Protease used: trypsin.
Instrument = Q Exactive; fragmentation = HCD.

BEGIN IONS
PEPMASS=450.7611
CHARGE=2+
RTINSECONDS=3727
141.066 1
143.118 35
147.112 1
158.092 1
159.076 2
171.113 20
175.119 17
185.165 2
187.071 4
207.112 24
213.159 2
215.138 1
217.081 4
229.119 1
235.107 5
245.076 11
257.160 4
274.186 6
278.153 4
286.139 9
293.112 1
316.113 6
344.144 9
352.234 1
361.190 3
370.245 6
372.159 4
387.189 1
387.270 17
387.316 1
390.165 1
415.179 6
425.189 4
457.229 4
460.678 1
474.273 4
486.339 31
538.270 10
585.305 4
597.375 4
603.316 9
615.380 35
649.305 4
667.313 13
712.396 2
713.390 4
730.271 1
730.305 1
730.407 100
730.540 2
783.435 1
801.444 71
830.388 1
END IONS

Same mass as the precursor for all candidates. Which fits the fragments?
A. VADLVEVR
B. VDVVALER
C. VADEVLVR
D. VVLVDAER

Select C (VADEVLVR). Number of matched b and y ions: 7 for A, 2 for B, 10 for C and 2 for D.

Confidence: 0.99
Ions assigned: y6 = 730.407, y7 = 801.444, y5 = 615.380, a2 = 143.118, y4 = 486.339, b2 = 171.113, y3 = 387.270, y1 = 175.119, DE internal = 245.076, b3 = 286.139, DEV internal = 344.144, y2 = 274.186, y3-NH3 = 370.245, ADE internal = 316.113, b4 = 415.179, y5-H2O = 597.375, AD internal = 187.071, y2-NH3 = 257.160, DE-CO internal = 217.081, DEVL internal = 457.229, VL internal = 213.159, VL-CO internal = 185.165, y6-H2O = 712.396, AD-CO internal = 159.076, y7-H2O = 783.435, a4 = 387.189, y1-NH3 = 158.092, EV internal = 229.119